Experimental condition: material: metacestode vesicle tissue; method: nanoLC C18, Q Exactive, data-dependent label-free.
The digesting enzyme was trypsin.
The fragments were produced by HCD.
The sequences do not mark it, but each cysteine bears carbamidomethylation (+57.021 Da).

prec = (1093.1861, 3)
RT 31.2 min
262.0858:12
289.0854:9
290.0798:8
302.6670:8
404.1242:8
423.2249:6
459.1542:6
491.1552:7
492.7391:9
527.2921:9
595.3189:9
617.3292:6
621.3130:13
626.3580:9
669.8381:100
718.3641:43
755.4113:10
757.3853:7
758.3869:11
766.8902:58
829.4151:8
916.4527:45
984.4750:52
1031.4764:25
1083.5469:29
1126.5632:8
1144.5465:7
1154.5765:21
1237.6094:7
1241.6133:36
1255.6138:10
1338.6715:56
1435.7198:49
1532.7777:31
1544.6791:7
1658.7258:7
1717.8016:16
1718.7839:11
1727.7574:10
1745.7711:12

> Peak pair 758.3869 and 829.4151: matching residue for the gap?
The gap equals 71.0282 and corresponds to alanine (A), which has a residue mass of 71.0371.

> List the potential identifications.
IRQEVENDVATCENSPPPPIDSAYTGVYR (firm, 99%)

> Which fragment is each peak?
- y12^2+, 669.84
- y14^2+, 766.89
- y12, 1338.67
- b8, 984.48
- y13, 1435.72
- y8, 916.45
- y13^2+, 718.36
- y11, 1241.61
- y14, 1532.78
- b9, 1083.55
- y9, 1031.48
- b10, 1154.58
- y11^2+, 621.31
- internal-TC, 262.09
- b15, 1745.77
- y6, 758.39
- b6, 755.41
- b15-H2O, 1727.76
- b11, 1255.61
- b4, 527.29
- b8^2+, 492.74
- b5, 626.36
- y5, 595.32
- internal-CEN, 404.12
- y7, 829.42
- y10-H2O, 1126.56
- internal-CE, 290.08
- y10, 1144.55
- b11-H2O, 1237.61
- b13, 1544.68
- internal-CENS, 491.16
- b14, 1658.73
- internal-PPPPID, 617.33
- internal-PPID, 423.22